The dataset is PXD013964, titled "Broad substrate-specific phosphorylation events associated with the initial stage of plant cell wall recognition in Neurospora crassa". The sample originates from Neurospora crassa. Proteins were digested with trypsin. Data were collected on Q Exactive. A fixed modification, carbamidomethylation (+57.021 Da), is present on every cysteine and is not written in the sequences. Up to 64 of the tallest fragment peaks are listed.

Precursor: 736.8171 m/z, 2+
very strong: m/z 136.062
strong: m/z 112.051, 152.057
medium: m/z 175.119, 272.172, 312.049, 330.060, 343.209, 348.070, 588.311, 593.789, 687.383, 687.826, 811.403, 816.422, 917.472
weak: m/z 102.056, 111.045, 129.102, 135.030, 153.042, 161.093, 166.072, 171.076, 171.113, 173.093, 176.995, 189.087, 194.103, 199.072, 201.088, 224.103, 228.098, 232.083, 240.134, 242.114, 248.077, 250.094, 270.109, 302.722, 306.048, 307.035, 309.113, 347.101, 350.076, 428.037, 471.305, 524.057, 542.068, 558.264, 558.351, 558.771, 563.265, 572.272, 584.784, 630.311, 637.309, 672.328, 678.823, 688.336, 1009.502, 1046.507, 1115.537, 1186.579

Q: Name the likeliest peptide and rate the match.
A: TSAS[Phospho]ETEESKAPR (firm, 99%)

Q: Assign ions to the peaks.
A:
* 175.119 = y1
* 272.172 = y2
* 343.209 = y3
* 471.305 = y4
* 687.383 = y6
* 816.422 = y7
* 917.472 = y8
* 1046.507 = y9
* 189.087 = b2
* 1115.537 = y10-H3PO4
* 1186.579 = y11-H3PO4
* 593.789 = y11-H3PO4(2+)
* 637.309 = y12-H3PO4(2+)
* 171.076 = b2-H2O
* 242.114 = b3-H2O
* 161.093 = a2
* 687.826 = precursor-H3PO4(2+)
* 102.056 = immonium E

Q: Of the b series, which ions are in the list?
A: b2.

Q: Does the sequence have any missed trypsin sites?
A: Yes, 1; the enzyme did not cut after K10.

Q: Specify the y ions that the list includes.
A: y1, y2, y3, y4, y6, y7, y8 and y9.